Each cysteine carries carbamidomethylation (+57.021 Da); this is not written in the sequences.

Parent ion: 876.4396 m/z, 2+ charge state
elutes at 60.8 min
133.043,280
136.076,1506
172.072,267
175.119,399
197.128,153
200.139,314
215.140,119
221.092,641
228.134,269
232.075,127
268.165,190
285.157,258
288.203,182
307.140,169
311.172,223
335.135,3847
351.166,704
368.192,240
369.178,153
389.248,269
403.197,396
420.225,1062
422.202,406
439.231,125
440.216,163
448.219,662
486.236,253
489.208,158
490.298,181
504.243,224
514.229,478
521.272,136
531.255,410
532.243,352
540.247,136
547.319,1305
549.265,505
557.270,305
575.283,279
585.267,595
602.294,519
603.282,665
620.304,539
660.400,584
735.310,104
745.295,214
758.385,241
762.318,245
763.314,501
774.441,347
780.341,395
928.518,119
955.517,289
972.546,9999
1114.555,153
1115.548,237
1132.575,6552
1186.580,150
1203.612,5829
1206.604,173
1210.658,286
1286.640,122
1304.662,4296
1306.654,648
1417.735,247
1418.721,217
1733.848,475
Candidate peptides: {"YGNLTACPTNLGTTLR": 0.99}
Precursor mass error: -1.5 ppm; Cleavages seen: 13 of 15; Protein: arginine kinase (Argk3, Q9VF23); Residues: 358-373; Neutral mass: 1750.865 Da
Identified fragments:
- 133.043: imm. C(cam)
- 136.076: imm. Y
- 172.072: int GN
- 175.119: y1
- 197.128: int LT-H2O
- 200.139: int NL-CO
- 215.140: int LT
- 221.092: b2
- 228.134: int NL
- 232.075: int AC
- 285.157: int GNL
- 288.203: y2
- 307.140: a3
- 335.135: b3
- 389.248: y3
- 420.225: a4
- 448.219: b4
- 490.298: y4
- 521.272: a5
- 531.255: b5-H2O
- 532.243: b5-NH3
- 547.319: y5
- 549.265: b5
- 602.294: b6-H2O
- 603.282: b6-NH3
- 620.304: b6
- 660.400: y6
- 762.318: b7-H2O
- 763.314: b7-NH3
- 774.441: y7
- 780.341: b7
- 955.517: y9-NH3
- 972.546: y9
- 1114.555: y10-H2O
- 1115.548: y10-NH3
- 1132.575: y10
- 1186.580: y11-NH3
- 1203.612: y11
- 1286.640: y12-H2O
- 1304.662: y12
- 1417.735: y13

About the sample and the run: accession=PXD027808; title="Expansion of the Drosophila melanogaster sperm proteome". organism=Drosophila melanogaster. The sample: strain: w1118; material: sperm from seminal vesicles; time: 7 days old; medium: cornmeal medium. Protein digestion was performed with trypsin. Acquisition instrument: Q Exactive.